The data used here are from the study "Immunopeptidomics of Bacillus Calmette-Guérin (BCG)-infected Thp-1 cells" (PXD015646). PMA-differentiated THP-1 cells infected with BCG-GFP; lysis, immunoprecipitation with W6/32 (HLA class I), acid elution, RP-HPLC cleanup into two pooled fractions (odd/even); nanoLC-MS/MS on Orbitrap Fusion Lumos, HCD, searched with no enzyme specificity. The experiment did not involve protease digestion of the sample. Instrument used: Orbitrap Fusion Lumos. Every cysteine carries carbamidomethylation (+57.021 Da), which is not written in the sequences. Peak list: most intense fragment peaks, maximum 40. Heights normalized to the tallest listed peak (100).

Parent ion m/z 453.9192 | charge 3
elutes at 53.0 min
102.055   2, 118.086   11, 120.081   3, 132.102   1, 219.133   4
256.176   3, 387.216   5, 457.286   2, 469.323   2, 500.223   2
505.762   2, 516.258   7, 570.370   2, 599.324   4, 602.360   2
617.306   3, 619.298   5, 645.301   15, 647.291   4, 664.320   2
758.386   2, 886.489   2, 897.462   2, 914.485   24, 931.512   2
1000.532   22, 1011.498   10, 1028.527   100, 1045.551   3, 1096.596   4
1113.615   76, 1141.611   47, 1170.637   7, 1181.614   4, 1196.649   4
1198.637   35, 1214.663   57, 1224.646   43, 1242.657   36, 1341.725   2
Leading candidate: RVMEEIRNLTV
Confidence: 0.99
Theoretical neutral mass: 1358.7340 Da
Explained intensity: 85%
Bonds covered: 9 of 10
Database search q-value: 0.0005
Protein: Nuclear transcription factor Y subunit gamma (NFYC, Q13952)
Position in protein: 25-35
Measured neutral mass: 1358.736 Da
Assignments:
102.055 → immonium E
118.086 → y1
120.081 → b2-NH3^2+
219.133 → y2
256.176 → b2
387.216 → b3
505.762 → b8-H2O^2+
516.258 → b4
602.360 → y5
617.306 → a5
645.301 → b5
758.386 → b6
886.489 → a7
897.462 → b7-NH3
914.485 → b7
1000.532 → a8
1011.498 → b8-NH3
1028.527 → b8
1113.615 → a9
1141.611 → b9
1214.663 → a10
1224.646 → b10-H2O
1242.657 → b10